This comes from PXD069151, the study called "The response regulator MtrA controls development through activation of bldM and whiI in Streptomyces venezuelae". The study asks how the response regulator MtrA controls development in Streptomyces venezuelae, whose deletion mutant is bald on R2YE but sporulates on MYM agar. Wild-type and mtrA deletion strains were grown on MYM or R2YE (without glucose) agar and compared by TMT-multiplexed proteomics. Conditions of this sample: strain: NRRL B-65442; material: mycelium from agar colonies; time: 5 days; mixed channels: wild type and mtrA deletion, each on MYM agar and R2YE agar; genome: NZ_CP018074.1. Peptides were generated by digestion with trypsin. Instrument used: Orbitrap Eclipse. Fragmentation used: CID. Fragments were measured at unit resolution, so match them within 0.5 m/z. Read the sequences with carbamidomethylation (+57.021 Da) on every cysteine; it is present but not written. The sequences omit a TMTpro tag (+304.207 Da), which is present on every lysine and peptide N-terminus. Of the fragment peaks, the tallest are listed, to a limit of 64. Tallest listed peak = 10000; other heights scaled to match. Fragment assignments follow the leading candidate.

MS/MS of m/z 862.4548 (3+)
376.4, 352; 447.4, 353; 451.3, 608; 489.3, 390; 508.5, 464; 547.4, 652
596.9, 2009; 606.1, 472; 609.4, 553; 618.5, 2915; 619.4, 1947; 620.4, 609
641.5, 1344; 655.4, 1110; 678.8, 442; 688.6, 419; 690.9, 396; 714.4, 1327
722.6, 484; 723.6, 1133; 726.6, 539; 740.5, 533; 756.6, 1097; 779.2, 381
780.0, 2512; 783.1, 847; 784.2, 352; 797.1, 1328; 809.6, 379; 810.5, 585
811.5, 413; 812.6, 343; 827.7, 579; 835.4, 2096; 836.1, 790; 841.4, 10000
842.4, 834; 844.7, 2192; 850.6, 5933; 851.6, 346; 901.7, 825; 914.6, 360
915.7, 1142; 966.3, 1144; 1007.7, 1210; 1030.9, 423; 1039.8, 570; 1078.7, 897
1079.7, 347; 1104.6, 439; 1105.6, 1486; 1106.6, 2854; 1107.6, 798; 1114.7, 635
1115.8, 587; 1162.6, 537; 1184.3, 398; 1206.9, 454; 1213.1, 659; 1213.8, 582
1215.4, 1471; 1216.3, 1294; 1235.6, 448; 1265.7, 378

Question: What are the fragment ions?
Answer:
mz,ion
376.4,b1
451.3,y1
508.5,y2
609.4,a3
641.5,b9^2
655.4,y3
756.6,y4
915.7,b15^2
966.3,b16^2 or y16-18^2
1007.7,y7
1039.8,b17^2
1078.7,y8
1079.7,y8 isotope
1105.6,y18^2

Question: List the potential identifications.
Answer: AM[Oxidation]NDEETVALIAGGHTFGK (confident, 99%)

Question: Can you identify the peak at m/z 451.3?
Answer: m/z 451.3: y1, the last residue (K), charge 1+.

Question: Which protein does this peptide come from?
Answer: Catalase-peroxidase (katG, A0A5P2DVW4), residues 258 to 276.

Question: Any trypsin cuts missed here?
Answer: There are none.